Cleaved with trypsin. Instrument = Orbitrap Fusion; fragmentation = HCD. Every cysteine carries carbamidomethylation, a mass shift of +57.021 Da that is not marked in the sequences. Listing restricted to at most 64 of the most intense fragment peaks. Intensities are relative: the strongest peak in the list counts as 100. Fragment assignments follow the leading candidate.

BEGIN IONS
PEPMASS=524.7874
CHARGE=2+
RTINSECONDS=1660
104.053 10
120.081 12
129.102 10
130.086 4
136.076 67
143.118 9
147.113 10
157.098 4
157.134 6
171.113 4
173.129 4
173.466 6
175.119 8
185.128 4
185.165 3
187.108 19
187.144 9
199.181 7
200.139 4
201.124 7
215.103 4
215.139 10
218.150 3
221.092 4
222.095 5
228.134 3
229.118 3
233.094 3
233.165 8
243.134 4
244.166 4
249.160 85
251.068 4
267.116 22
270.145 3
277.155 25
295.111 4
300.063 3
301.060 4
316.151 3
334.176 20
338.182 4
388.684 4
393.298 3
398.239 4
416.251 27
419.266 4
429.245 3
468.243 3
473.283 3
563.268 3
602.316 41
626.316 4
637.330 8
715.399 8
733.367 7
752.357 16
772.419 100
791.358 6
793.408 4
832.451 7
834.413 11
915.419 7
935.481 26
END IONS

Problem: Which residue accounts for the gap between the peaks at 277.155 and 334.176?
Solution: The distance between the peaks is 57.021, which fits the residue mass of glycine (G), 57.021.

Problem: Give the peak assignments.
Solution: y1 +K 147.113, y2 +A 218.150, y4 +PT 416.251, y6 +GE 602.316, y7 +I 715.399, y8 +G 772.419, y9 +Y 935.481, y9^2 468.243, b2 +IY 277.155, b3 +G 334.176, y1-18 129.102, y1-17 130.086, y2-18 200.139, y2-17 201.124, y4-18 398.239, b4-18 429.245, a2 249.160, int(GI-28) 143.118, int(GI) 171.113, int(YG) 221.092, int(GIG) 228.134, int(PTA) 270.145, Y immonium 136.076

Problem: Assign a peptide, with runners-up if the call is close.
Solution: IYGIGEPTAK (very strong, 99%)

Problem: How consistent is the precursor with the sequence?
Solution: The error is +0.2 ppm, given a calculated m/z of 524.7873.